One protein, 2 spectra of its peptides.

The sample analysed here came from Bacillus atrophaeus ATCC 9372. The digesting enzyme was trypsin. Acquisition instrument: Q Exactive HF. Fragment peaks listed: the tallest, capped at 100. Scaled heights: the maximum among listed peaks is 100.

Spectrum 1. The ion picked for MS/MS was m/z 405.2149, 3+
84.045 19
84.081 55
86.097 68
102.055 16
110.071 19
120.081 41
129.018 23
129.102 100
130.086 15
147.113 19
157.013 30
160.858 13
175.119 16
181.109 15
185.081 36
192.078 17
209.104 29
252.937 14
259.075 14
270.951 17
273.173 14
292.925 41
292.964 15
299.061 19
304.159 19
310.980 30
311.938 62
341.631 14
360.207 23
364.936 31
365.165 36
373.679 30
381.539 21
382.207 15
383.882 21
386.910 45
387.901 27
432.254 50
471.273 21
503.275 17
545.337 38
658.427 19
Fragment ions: y1+ +R at 175.119, y2+ +E at 304.159, y3+ +K at 432.254, y4+ +L at 545.337, y4++ at 273.173, y5+ +L at 658.427, y8++ +M[+15.9949]EA at 503.275, y9+++ +H at 381.539, b2+ +AH at 209.104, y8-CH4SO++ at 471.273, a2+ at 181.109, precursor-CH4SO+++ at 383.882, imm E-H2O at 84.045, imm K-NH3 at 84.081, imm L/I at 86.097, imm E at 102.055, imm H at 110.071
Matches:
  AHM[+15.9949]EALLKER - 0.98

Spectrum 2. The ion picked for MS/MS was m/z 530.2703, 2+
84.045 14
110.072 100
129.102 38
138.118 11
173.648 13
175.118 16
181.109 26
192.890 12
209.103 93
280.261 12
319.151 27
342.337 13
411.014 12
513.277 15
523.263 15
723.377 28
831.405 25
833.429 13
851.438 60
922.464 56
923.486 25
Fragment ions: y1+ +R at 175.118, y4+ +GYQ at 523.263, y6+ +SI at 723.377, y7+ +Q at 851.438, y8+ +A at 922.464, b2+ +HA at 209.103, y7-H2O+ at 833.429, b3-H2O+ at 319.151, a2+ at 181.109, imm Q-NH3 at 84.045, imm H at 110.072
Matches:
  HAQSIGYQR - 0.99

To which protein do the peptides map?
Thiol oxidation management factor putative acetyltransferase (BATR1942_03385, A0ABN3Z6Q2).

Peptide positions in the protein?
AHMEALLKER (20-29), HAQSIGYQR (111-119).

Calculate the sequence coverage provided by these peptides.
Coverage: 19 of 192 residues, 10%.